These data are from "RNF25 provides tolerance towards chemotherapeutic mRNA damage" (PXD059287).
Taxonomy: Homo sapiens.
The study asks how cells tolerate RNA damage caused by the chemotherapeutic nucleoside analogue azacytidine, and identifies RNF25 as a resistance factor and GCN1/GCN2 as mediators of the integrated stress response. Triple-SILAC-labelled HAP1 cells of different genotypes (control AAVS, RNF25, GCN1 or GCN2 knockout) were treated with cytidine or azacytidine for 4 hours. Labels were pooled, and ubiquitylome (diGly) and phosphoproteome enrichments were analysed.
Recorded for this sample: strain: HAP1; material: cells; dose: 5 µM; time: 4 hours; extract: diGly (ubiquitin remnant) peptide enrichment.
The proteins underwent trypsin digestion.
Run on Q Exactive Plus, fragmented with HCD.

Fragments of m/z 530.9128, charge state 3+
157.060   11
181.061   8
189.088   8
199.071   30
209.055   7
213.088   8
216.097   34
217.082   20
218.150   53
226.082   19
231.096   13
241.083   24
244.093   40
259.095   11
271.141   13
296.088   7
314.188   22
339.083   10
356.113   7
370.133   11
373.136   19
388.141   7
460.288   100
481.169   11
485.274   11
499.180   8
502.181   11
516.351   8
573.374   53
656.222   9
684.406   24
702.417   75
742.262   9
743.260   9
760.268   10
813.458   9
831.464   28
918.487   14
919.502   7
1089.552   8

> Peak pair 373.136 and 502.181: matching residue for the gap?
With a residue mass of 129.043, glutamate (E) matches the gap of 129.045.

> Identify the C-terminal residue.
Lysine [K].

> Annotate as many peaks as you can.
y(2) at 218.150, y(3) at 460.288, y(4) at 573.374, y(5) at 702.417, y(6) at 831.464, y(7) at 918.487, y(9) at 1089.552, b(2) at 244.093, b(3) at 373.136, b(4) at 502.181, b(7) at 760.268, y(5)-H2O at 684.406, y(6)-H2O at 813.458, b(2)-H2O at 226.082, b(3)-NH3 at 356.113, b(6)-NH3 at 656.222, b(7)-H2O at 742.262, a(2) at 216.097, int(SE-CO) at 189.088, int(SE-H2O) at 199.071, int(SE) at 217.082, int(EE-CO) at 231.096, int(EE-H2O) at 241.083, int(EE) at 259.095, int(EIK[+114.0429]) at 485.274

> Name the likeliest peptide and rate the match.
NEEEGNSEEIK[+114.0429]AK
Match probability: 0.99

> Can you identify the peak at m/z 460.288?
The peak at m/z 460.288 is assigned to y(3), which represents the last 3 residues (KAK), charge 1+.

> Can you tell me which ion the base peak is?
m/z 460.288 is assigned as y(3), that is, the last 3 residues (KAK), charge 1+.

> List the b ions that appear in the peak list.
b2, b3, b4 and b7.

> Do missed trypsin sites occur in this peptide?
No missed cleavages.